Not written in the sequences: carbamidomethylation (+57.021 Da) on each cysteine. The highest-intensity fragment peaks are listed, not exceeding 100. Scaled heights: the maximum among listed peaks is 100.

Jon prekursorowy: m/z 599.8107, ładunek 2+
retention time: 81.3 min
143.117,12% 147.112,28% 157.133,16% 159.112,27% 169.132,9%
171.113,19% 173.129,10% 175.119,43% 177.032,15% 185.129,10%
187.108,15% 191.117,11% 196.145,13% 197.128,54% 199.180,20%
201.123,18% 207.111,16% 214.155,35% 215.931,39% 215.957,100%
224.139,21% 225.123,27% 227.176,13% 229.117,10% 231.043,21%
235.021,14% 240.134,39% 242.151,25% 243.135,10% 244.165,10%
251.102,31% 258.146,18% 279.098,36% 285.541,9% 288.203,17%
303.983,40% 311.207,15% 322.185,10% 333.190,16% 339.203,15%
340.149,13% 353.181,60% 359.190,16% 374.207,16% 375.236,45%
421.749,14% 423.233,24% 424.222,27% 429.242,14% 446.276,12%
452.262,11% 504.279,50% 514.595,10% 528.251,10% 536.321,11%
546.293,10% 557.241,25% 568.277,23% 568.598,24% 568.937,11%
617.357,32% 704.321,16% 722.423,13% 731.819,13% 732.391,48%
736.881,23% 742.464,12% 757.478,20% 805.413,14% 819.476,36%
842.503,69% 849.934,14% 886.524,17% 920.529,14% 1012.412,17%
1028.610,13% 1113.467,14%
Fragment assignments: [(147.112, "y1"), (333.190, "y2"), (446.276, "y3"), (722.423, "y5"), (819.476, "y6"), (920.529, "y7"), (279.098, "b2"), (251.102, "a2")]
Leading candidate: YDTPYIIWK
How sure: probable, 90%
PTMs: none | Elemental formula: C60H83N11O15 | Error: -0.1 ppm | Protein match: GRAM domain-containing protein 4 (GRAMD4, A0A3Q1MA68) | Protein positions: 469-477

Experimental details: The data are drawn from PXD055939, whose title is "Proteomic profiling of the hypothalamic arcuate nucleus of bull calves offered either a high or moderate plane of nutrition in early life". Sample organism: Bos taurus. The sample: material: hypothalamic arcuate nucleus. The peptides come from proteins digested with trypsin. MS/MS on Q Exactive HF, fragmentation by HCD.